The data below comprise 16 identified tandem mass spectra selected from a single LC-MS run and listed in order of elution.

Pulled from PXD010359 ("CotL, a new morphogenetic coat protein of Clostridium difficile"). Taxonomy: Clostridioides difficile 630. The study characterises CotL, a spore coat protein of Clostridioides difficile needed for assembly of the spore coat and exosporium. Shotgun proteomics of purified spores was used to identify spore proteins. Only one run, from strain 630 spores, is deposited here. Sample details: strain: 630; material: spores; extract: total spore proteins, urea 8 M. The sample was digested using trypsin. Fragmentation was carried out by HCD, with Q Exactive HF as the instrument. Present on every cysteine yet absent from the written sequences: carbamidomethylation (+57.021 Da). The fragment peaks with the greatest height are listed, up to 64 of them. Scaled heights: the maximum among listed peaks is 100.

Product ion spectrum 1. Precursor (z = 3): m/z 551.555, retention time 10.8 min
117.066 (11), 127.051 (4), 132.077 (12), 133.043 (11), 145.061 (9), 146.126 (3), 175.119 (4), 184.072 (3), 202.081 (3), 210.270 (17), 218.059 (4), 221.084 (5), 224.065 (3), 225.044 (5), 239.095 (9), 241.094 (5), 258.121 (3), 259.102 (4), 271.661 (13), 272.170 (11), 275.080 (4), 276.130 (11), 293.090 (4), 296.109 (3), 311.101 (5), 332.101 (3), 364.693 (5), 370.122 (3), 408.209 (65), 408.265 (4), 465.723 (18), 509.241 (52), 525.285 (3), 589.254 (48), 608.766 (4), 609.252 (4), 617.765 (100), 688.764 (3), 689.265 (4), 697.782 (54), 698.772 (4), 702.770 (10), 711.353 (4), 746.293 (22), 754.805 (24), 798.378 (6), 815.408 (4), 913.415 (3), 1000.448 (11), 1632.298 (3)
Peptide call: GSNCGCSDSGENRPR (confident)
Mods: only the fixed ones; Calculated monoisotopic mass: 1651.6427 Da; Bonds covered: 11 of 14; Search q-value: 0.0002; Protein: Uncharacterized protein (CD630_15810, Q186D6)
Interpreted peaks: y11++ 617.765; y7++ 408.209; y12++ 697.782; y9++ 509.241; y10++ 589.254; y13++ 754.805; y13-NH3++ 746.293; y8++ 465.723; y4++ 271.661; y2+ 272.170; a2+ 117.066; y9-NH3+ 1000.448; imm(C(cam)) 133.043; b2+ 145.061; y7-NH3+ 798.378; b3-H2O+ 241.094; y6++ 364.693; y11-NH3++ 609.252; internal NC 275.080; b3+ 259.102; b2-H2O+ 127.051; y12-NH3++ 689.265; y6-NH3+ 711.353; y11-H2O++ 608.766; y7+ 815.408; internal CG 218.059; y1+ 175.119; y4-NH3+ 525.285; y12-H2O++ 688.764; y8-NH3+ 913.415; internal SN 202.081; internal NCG 332.101; internal SN-H2O 184.072

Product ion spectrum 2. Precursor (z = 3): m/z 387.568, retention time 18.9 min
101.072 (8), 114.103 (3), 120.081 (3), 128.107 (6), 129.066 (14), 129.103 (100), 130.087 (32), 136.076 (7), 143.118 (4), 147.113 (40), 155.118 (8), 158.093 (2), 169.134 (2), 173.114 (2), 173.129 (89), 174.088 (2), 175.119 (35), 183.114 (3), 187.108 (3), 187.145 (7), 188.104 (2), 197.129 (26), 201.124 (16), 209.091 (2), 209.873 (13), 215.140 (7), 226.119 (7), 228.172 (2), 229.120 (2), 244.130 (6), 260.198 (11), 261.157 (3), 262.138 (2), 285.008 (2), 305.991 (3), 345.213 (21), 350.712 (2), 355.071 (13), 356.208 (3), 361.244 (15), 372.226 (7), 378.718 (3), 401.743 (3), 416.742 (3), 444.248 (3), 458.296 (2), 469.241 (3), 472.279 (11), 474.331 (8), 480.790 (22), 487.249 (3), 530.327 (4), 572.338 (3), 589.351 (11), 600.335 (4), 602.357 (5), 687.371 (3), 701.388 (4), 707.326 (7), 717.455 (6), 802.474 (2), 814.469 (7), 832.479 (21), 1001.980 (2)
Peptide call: TVKDKDITLK (confident)
Mods: none; Calculated monoisotopic mass: 1159.6812 Da; Bonds covered: 9 of 9; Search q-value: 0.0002; Protein: DNA topoisomerase 1 (topA, Q18BD6)
Interpreted peaks: y1-H2O+ 129.103; a2+ 173.129; y1+ 147.113; y1-NH3+ 130.087; internal IT-H2O 197.129; y8++ 480.790; y7+ 832.479; b2+ 201.124; y3+ 361.244; y5+ 589.351; y8-NH3++ 472.279; y2+ 260.198; y4+ 474.331; internal KDK 372.226; internal IT-CO 187.145; y7-H2O+ 814.469; internal IT 215.140; internal KD 244.130; y6+ 717.455; y9++ 530.327; b6+ 687.371; internal KDKD 487.249; y7++ 416.742; b5+ 572.338; b4+ 444.248; b2-H2O+ 183.114; internal DI 229.120; internal VK 228.172; y6-NH3++ 350.712

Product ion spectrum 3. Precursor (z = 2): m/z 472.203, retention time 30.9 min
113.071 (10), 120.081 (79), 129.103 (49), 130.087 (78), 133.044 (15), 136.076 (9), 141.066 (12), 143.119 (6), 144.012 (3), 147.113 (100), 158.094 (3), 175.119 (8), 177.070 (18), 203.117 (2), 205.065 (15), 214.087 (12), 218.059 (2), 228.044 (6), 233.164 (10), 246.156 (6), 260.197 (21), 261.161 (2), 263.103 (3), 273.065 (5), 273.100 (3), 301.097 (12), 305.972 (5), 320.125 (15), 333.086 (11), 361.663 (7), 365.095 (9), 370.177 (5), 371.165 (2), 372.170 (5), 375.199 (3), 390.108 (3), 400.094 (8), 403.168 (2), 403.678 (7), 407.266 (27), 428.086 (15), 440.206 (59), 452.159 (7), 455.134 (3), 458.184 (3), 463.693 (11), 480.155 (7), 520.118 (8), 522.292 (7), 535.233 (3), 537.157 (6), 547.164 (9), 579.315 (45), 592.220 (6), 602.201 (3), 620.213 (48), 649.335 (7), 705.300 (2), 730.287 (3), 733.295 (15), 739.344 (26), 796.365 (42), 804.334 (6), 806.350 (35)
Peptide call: M[Oxidation]GCGDFIK (confident)
Mods: oxidation on M1; Calculated monoisotopic mass: 942.3939 Da; Bonds covered: 7 of 7; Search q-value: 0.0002; Protein: Thiazole synthase (thiG, Q186R1)
Interpreted peaks: y1+ 147.113; imm(F) 120.081; y1-NH3+ 130.087; prec-CH4SO++ 440.206; y1-H2O+ 129.103; b6-CH4SO+ 620.213; y5+ 579.315; y7+ 796.365; y3+ 407.266; y6+ 739.344; y2+ 260.197; a2+ 177.070; internal GDF 320.125; b2+ 205.065; imm(C(cam)) 133.044; b7-CH4SO+ 733.295; b2-CH4SO+ 141.066; b3-CH4SO+ 301.097; internal CGD 333.086; prec-NH3++ 463.693; internal FI-CO 233.164; b3+ 365.095; y4+ 522.292; y6-NH3++ 361.663; internal CGDF 480.155; y6++ 370.177; internal DF 263.103; internal GCGD 390.108; internal GC 218.059; internal FI 261.161

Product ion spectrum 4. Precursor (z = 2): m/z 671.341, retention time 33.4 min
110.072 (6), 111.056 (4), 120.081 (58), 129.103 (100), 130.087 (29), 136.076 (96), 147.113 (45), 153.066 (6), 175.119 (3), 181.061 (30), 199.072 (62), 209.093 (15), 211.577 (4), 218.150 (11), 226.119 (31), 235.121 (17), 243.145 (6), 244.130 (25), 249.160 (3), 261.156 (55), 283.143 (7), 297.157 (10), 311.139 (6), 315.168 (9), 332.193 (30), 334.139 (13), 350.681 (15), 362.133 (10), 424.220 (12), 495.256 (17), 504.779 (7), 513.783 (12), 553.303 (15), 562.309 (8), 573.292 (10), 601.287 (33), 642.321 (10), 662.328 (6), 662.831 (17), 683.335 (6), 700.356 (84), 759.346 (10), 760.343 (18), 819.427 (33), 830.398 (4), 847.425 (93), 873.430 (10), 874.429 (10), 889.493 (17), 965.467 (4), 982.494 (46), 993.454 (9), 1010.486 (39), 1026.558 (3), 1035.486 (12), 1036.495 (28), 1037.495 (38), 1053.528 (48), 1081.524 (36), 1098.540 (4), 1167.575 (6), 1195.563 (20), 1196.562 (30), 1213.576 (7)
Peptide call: RCAGGVVFYANK (confident)
Mods: only the fixed ones; Calculated monoisotopic mass: 1340.6659 Da; Bonds covered: 6 of 11; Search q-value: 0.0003; Protein: Hydrolase, NUDIX family (CD630_07900, Q189Y6)
Interpreted peaks: y1-H2O+ 129.103; imm(Y) 136.076; b8+ 847.425; b7+ 700.356; imm(F) 120.081; y2+ 261.156; a10+ 1053.528; a9+ 982.494; y1+ 147.113; b9+ 1010.486; b10+ 1081.524; a8+ 819.427; b6+ 601.287; y3+ 332.193; y1-NH3+ 130.087; y2-NH3+ 244.130; b11+ 1195.563; prec-NH3++ 662.831; y4+ 495.256; b7++ 350.681; b8++ 424.220; a6+ 573.292; y5+ 642.321; b9-NH3+ 993.454; y3-NH3+ 315.168; internal FY-CO 283.143; internal FY 311.139; b7-NH3+ 683.335; y2-H2O+ 243.145; a11+ 1167.575; b8-NH3+ 830.398

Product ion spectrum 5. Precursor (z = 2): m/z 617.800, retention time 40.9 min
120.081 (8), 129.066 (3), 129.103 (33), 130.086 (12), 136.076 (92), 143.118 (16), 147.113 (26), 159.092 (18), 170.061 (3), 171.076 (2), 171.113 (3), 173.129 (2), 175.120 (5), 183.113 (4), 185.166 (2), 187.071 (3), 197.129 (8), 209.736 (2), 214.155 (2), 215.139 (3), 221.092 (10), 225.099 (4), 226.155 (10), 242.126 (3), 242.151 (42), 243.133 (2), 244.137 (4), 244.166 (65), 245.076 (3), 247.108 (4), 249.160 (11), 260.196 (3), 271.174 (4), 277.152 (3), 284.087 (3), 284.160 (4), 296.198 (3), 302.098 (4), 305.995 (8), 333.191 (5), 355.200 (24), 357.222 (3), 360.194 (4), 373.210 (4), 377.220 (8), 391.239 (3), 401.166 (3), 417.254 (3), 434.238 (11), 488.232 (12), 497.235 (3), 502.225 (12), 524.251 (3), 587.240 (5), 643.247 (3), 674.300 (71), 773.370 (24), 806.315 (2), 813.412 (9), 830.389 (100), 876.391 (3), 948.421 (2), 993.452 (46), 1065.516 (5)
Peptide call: AGLYGVGEDEPK (confident)
Mods: none; Calculated monoisotopic mass: 1233.5877 Da; Bonds covered: 9 of 11; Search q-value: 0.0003; Protein: Phage capsid family (CD630_p040, Q17ZS7)
Interpreted peaks: y8+ 830.389; imm(Y) 136.076; y6+ 674.300; y2+ 244.166; y9+ 993.452; b3+ 242.151; y1-H2O+ 129.103; y1+ 147.113; y7+ 773.370; y3-H2O+ 355.200; internal GL-CO 143.118; y1-NH3+ 130.086; y4+ 488.232; y2-H2O+ 226.155; internal YG 221.092; y3+ 373.210; internal GED 302.098; internal GL 171.113; b2+ 129.066; internal GE 187.071; y9++ 497.235; internal VGED 401.166; internal GED-H2O 284.087; internal ED 245.076; a3+ 214.155

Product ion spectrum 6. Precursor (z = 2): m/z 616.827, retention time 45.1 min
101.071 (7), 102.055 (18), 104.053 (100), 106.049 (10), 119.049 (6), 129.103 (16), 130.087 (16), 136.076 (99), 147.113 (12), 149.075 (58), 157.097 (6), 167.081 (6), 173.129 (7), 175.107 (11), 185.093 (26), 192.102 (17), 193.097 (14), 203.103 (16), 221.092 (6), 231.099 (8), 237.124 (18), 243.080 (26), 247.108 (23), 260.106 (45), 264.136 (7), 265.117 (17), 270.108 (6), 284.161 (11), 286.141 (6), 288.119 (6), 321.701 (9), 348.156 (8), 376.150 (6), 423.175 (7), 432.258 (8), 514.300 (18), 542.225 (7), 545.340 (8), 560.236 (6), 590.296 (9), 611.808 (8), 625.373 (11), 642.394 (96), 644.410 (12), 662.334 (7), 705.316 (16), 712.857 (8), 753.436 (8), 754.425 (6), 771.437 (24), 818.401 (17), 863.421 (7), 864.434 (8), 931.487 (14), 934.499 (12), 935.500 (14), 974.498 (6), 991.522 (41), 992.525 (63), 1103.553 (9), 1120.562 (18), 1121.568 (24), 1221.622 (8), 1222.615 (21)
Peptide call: TSILIDQETGR (fairly confident)
Mods: none; Calculated monoisotopic mass: 1231.6408 Da; Bonds covered: 5 of 10; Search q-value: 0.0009; Protein: serine-type D-Ala-D-Ala carboxypeptidase (CD630_21410, Q185T0)
Interpreted peaks: b7+ 771.437; imm(E) 102.055; y7+ 818.401; y6+ 705.316; y8+ 931.487; b3-H2O+ 284.161; y5+ 590.296; imm(Q) 101.071

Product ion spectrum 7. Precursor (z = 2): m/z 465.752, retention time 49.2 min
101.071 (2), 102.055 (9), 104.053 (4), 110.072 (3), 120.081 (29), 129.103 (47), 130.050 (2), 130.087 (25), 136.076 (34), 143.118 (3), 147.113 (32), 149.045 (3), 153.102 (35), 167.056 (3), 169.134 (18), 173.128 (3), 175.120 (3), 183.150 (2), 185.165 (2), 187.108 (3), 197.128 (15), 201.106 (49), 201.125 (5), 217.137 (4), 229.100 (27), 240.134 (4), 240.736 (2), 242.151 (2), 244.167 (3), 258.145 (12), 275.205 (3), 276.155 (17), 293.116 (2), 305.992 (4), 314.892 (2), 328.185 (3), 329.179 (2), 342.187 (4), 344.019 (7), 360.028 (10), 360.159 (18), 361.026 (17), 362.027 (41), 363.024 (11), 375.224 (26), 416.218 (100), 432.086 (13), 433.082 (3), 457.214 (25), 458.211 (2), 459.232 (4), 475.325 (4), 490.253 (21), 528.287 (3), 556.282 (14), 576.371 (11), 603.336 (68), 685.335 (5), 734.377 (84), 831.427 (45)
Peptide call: VPMLDVEK (confident)
Mods: none; Calculated monoisotopic mass: 929.4892 Da; Bonds covered: 7 of 7; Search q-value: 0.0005; Protein: Putative tRNA (cytidine(34)-2'-O)-methyltransferase (CD630_05660, Q189B1)
Interpreted peaks: y7++ 416.218; y6+ 734.377; y5+ 603.336; internal PM-CO 201.106; y1-H2O+ 129.103; y7+ 831.427; y1+ 147.113; internal PM 229.100; y3+ 375.224; internal PMLD 457.214; y1-NH3+ 130.087; y4+ 490.253; a2+ 169.134; internal MLD 360.159; y2+ 276.155; b2+ 197.128; b5+ 556.282; y2-H2O+ 258.145; imm(E) 102.055; internal PML 342.187; imm(M) 104.053; internal LDV 328.185; a5+ 528.287

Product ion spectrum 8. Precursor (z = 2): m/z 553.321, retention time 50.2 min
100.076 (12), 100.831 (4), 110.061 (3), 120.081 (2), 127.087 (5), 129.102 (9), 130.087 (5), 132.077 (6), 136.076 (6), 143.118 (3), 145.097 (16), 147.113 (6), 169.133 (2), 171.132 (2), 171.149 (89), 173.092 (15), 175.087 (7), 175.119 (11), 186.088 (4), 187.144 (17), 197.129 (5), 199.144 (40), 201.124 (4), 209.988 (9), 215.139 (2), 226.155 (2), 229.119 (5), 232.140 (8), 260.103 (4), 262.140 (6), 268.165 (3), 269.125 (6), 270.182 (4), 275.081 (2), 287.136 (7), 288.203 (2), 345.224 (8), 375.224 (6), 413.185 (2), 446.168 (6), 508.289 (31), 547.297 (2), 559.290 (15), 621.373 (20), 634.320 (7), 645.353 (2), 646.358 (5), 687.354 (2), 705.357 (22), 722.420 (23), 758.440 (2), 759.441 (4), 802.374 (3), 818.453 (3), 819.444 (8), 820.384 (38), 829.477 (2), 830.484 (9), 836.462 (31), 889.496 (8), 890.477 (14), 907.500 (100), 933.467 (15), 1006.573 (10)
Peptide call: VVANTIYLGR (confident)
Mods: none; Calculated monoisotopic mass: 1104.6291 Da; Bonds covered: 9 of 9; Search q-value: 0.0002; Protein: Endonuclease MutS2 (mutS2, Q189Q3)
Interpreted peaks: y8+ 907.500; a2+ 171.149; b2+ 199.144; y7+ 836.462; y4+ 508.289; y6+ 722.420; y5+ 621.373; internal TI-CO 187.144; y8-NH3+ 890.477; y1+ 175.119; y9+ 1006.573; y3+ 345.224; y2+ 232.140; y7-NH3+ 819.444; y8-H2O+ 889.496; internal ANT 287.136; imm(Y) 136.076; internal ANT-H2O 269.125; internal TI-H2O 197.129; internal AN 186.088; b3+ 270.182; y7-H2O+ 818.453; internal TI 215.139

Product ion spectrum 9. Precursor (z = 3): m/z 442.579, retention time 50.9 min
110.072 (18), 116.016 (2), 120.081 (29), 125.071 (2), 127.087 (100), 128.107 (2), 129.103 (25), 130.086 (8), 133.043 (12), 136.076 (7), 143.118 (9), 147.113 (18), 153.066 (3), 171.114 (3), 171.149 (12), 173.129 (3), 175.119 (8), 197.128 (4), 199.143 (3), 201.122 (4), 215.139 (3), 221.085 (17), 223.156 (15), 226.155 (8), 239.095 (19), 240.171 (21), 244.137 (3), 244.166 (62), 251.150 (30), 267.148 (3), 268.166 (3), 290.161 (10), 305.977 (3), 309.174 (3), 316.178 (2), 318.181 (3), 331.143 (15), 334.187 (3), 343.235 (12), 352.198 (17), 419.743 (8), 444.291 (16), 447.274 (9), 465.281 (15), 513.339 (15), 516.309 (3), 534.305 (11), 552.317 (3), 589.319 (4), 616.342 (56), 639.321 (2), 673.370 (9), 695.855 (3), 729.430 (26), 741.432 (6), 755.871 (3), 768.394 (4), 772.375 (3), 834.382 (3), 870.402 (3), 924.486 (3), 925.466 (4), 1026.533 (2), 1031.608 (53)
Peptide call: HITLSTCGIVPK (confident)
Mods: only the fixed ones; Calculated monoisotopic mass: 1324.7173 Da; Bonds covered: 9 of 11; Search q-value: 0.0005; Protein: Probable dual-specificity RNA methyltransferase RlmN (rlmN, Q182S0)
Interpreted peaks: y2+ 244.166; b2+ 251.150; y1-H2O+ 129.103; y1+ 147.113; imm(H) 110.072; b3+ 352.198; a2+ 223.156; internal CGI 331.143; b4+ 465.281; y5+ 513.339; y3+ 343.235; imm(C(cam)) 133.043; b5-H2O+ 534.305; b4-H2O+ 447.274; y6+ 673.370; y1-NH3+ 130.086; y2-H2O+ 226.155; b3-H2O+ 334.187; b5+ 552.317; b6-H2O++ 318.181

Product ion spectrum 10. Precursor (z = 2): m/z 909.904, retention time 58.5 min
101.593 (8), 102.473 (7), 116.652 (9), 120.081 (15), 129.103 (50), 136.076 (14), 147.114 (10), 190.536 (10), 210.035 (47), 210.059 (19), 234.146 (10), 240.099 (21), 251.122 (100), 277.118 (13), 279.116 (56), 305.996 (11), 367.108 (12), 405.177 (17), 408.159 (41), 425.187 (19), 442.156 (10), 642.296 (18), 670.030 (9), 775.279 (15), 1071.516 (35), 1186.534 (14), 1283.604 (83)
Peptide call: MFEQPDGGDAFDKFSK (fairly confident)
Mods: none; Calculated monoisotopic mass: 1817.7931 Da; Bonds covered: 7 of 15; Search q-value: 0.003; Protein: Peptidase, M16 family (CD630_26600, Q182Z3)
Interpreted peaks: a2+ 251.122; y12+ 1283.604; b2+ 279.116; y1-H2O+ 129.103; b3+ 408.159; y10+ 1071.516; y12++ 642.296; internal FEQ 405.177; imm(F) 120.081; y11+ 1186.534; internal FE 277.118; y2+ 234.146; internal PDGGD 442.156; y1+ 147.114

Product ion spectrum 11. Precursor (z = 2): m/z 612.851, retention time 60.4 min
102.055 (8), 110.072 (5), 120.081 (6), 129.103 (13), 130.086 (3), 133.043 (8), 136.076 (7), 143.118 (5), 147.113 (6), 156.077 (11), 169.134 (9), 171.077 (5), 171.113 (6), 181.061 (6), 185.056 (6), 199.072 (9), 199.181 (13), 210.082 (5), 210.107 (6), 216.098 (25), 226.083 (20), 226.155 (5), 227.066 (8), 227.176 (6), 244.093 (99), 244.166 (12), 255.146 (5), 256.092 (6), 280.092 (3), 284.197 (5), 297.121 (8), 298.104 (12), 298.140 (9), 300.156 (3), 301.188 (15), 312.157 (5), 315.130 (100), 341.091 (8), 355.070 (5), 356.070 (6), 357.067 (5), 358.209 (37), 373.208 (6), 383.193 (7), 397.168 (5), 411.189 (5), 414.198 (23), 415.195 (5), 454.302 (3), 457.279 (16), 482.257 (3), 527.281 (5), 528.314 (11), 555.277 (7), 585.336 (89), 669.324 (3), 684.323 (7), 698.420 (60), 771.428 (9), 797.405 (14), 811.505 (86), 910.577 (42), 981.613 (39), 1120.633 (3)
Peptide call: NEAVLLGAVGGPK (confident)
Mods: none; Calculated monoisotopic mass: 1223.6874 Da; Bonds covered: 11 of 12; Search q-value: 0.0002; Protein: 3-isopropylmalate dehydrogenase (leuB, Q18AJ0)
Interpreted peaks: b3+ 315.130; b2+ 244.093; y7+ 585.336; y9+ 811.505; y8+ 698.420; y10+ 910.577; y11+ 981.613; y4+ 358.209; a2+ 216.098; b4+ 414.198; b2-H2O+ 226.083; y5+ 457.279; y3+ 301.188; internal LL-CO 199.181; y1-H2O+ 129.103; y2+ 244.166; b3-NH3+ 298.104; y6+ 528.314; b3-H2O+ 297.121; imm(E) 102.055; b2-NH3+ 227.066; y1+ 147.113; internal LL 227.176; internal AV 171.113; b5+ 527.281; y2-H2O+ 226.155; internal AV-CO 143.118; internal AVL 284.197; b4-NH3+ 397.168; internal EAV 300.156; y1-NH3+ 130.086

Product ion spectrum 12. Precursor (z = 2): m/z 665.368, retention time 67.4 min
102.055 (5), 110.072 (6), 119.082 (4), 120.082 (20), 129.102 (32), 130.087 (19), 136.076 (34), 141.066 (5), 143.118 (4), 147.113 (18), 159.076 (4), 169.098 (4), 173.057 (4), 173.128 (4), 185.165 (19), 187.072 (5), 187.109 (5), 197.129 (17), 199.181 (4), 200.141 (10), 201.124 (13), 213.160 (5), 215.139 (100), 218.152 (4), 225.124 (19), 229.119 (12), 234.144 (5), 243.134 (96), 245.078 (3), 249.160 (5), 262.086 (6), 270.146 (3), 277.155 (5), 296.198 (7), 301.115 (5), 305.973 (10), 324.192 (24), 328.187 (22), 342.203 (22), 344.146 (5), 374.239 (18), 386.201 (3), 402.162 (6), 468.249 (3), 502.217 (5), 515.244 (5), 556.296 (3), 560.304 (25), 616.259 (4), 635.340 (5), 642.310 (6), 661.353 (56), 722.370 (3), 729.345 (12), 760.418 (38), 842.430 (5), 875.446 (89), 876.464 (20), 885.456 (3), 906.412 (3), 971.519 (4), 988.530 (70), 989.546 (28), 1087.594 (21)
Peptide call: ELVLDVTGENIK (confident)
Mods: none; Calculated monoisotopic mass: 1328.7187 Da; Bonds covered: 8 of 11; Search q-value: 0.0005; Protein: Bifunctional carbon monoxide dehydrogenase/acetyl-CoA synthase, delta subunit (CD630_07260, Q189S0)
Interpreted peaks: a2+ 215.139; b2+ 243.134; y8+ 875.446; y9+ 988.530; y6+ 661.353; y7+ 760.418; y1-H2O+ 129.102; y5+ 560.304; b3-H2O+ 324.192; internal VLD 328.187; b3+ 342.203; y10+ 1087.594; internal LV-CO 185.165; y1-NH3+ 130.087; b2-H2O+ 225.124; y3+ 374.239; y1+ 147.113; internal VT 201.124; internal LD 229.119; internal TGEN 402.162; a1+ 102.055; internal GE 187.072; internal LV 213.160; internal GEN 301.115; internal TG-H2O 141.066; internal TG 159.076; internal VT-CO 173.128

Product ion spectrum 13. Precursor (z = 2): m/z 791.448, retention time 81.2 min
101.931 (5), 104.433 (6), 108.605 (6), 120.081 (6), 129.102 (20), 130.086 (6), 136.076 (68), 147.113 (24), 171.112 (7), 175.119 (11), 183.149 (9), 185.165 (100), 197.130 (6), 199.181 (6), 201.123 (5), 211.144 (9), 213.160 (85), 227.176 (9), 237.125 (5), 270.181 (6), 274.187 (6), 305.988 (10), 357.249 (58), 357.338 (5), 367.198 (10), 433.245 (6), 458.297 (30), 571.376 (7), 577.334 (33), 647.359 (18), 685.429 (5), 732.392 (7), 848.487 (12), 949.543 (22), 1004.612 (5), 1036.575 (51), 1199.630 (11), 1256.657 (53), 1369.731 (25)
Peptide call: VLLGYSTYNLTPIK (confident)
Mods: none; Calculated monoisotopic mass: 1580.8814 Da; Bonds covered: 11 of 13; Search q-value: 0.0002; Protein: DUF4132 domain-containing protein (CD630_03400, Q18D80)
Interpreted peaks: a2+ 185.165; b2+ 213.160; imm(Y) 136.076; y3+ 357.249; y11+ 1256.657; y9+ 1036.575; y4+ 458.297; y12+ 1369.731; y1+ 147.113; y8+ 949.543; y1-H2O+ 129.102; y7+ 848.487; y10+ 1199.630; internal PI 211.144; internal PI-CO 183.149; internal LL 227.176; internal LG 171.112; y5+ 571.376; y1-NH3+ 130.086; internal LL-CO 199.181; y6+ 685.429

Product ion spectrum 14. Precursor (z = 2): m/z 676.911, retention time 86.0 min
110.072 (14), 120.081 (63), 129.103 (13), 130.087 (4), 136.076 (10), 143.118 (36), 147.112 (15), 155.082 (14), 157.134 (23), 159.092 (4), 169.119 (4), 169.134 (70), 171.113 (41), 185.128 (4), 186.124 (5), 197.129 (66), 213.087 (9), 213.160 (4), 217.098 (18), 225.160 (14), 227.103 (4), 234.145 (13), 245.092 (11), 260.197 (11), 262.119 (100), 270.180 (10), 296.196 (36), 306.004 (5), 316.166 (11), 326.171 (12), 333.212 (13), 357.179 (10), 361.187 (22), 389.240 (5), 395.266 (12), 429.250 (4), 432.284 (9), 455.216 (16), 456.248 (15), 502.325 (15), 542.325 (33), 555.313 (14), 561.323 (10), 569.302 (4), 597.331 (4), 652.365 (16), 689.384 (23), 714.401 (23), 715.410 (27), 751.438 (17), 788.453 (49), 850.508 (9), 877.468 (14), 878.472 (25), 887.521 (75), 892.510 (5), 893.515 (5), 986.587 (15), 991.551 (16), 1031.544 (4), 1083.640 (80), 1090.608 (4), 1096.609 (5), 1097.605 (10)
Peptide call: GLVPVVVQEVVSK (confident)
Mods: none; Calculated monoisotopic mass: 1351.8075 Da; Bonds covered: 11 of 12; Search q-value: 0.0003; Protein: Histidine biosynthesis bifunctional protein HisIE (hisI, Q18C73)
Interpreted peaks: y10+ 1083.640; y8+ 887.521; y7+ 788.453; b2+ 171.113; internal VPV 296.196; a2+ 143.118; y10++ 542.325; y6+ 689.384; internal PVVVQE 652.365; y1+ 147.112; y9+ 986.587; internal VVQE 456.248; y2+ 234.145; y1-H2O+ 129.103; y3+ 333.212; internal VPVV 395.266; internal VQE 357.179; b3+ 270.180; y5+ 561.323; y4+ 432.284; y1-NH3+ 130.087
Probable co-eluting peptide: FNVIYPDIELK, 2+, precursor 675.87. Ions: y2+ 260.197; b2+ 262.119; b3+ 361.187; y3+ 389.240; y4+ 502.325; y6+ 714.401; y7+ 877.468

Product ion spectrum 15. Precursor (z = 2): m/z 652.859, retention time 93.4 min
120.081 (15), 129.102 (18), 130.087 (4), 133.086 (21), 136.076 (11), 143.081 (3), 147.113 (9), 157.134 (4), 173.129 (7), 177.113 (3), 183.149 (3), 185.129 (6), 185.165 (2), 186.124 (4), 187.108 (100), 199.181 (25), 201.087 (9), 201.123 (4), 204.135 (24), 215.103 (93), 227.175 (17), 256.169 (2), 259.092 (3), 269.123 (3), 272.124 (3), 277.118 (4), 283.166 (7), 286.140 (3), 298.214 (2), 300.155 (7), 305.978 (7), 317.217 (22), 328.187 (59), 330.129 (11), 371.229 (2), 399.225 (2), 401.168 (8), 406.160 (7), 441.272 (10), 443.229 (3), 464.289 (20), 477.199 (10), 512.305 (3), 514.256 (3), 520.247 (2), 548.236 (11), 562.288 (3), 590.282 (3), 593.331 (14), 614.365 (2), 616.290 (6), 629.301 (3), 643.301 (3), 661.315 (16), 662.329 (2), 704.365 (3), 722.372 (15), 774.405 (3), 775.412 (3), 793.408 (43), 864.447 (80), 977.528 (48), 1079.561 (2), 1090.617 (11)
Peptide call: DVILAAEEFLGK (confident)
Mods: none; Calculated monoisotopic mass: 1303.7024 Da; Bonds covered: 10 of 11; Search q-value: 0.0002; Protein: FAD-linked oxidase (CD630_11730, Q18B31)
Interpreted peaks: a2+ 187.108; b2+ 215.103; y8+ 864.447; b3+ 328.187; y9+ 977.528; y7+ 793.408; internal IL-CO 199.181; y2+ 204.135; y3+ 317.217; y4+ 464.289; y1-H2O+ 129.102; internal IL 227.175; imm(F) 120.081; y6+ 722.372; y5+ 593.331; internal AEE 330.129; y10+ 1090.617; internal AEEF 477.199; b4+ 441.272; y1+ 147.113; internal AE 201.087; internal AAEE 401.168; internal EEF 406.160; internal LA 185.129; internal LA-CO 157.134; y2-H2O+ 186.124; y1-NH3+ 130.087; internal EF 277.118; internal EE 259.092; internal AAE 272.124; y6-H2O+ 704.365; internal AA 143.081; b5+ 512.305; internal ILA 298.214

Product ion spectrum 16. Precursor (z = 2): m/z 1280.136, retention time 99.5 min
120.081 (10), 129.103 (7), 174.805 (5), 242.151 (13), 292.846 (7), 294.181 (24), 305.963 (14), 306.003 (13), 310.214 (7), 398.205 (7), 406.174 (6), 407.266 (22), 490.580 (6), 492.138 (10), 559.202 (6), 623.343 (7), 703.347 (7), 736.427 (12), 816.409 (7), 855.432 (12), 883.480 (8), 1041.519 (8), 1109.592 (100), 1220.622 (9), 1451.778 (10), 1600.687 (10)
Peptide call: FSGGGITASGGESTLQPEFLSELFK (fairly confident)
Mods: none; Calculated monoisotopic mass: 2558.2540 Da; Bonds covered: 7 of 24; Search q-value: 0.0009; Protein: Pyruvate formate-lyase-activating enzyme (pflA, Q189V6)
Interpreted peaks: y9+ 1109.592; y2+ 294.181; y3+ 407.266; internal LQ 242.151; y6+ 736.427; y12+ 1451.778; imm(F) 120.081; y10-NH3+ 1220.622; y1-H2O+ 129.103; y5+ 623.343; b5+ 406.174